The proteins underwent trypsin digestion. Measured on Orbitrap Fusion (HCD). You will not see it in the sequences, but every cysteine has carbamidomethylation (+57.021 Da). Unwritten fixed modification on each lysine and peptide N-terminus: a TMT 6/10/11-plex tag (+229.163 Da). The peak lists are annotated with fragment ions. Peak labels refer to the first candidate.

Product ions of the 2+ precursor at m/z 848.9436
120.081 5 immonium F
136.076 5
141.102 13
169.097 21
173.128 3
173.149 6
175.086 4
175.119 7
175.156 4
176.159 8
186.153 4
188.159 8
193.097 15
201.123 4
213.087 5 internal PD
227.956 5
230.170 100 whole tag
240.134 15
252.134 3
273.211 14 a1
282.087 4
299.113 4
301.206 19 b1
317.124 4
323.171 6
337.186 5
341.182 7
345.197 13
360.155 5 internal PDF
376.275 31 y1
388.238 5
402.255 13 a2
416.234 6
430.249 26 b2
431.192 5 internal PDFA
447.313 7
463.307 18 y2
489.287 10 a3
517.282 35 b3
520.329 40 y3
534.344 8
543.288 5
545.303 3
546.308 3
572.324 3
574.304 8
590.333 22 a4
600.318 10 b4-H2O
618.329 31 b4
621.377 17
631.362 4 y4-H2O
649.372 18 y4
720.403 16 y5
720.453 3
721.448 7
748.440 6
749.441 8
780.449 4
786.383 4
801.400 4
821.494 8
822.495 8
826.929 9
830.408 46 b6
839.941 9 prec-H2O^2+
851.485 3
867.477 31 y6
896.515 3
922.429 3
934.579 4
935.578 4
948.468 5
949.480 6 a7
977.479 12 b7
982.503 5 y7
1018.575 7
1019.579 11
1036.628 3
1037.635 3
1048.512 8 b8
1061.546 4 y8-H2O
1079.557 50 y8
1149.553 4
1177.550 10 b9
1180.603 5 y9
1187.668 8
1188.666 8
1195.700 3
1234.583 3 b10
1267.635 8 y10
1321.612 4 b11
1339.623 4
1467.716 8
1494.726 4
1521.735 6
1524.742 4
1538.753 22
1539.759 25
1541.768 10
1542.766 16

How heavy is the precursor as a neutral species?
1695.873 Da, calculated as (m/z − 1.00728) × 2.

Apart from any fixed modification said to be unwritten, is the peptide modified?
None.

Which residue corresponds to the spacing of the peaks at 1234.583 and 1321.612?
Subtraction gives 87.029, which matches the residue mass of serine (S) (87.032).

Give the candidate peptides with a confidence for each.
AESTPDFAEGSK
Confidence in the match: confident
Other candidates: none in contention

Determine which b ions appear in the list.
b1, b2, b3, b4, b6, b7, b8, b9, b10 and b11.

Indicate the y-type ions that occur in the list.
y1, y2, y3, y4, y5, y6, y7, y8, y9 and y10.

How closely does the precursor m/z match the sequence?
Theoretical m/z = 848.9433, thus error = +0.3 ppm.

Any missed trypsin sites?
No site was missed.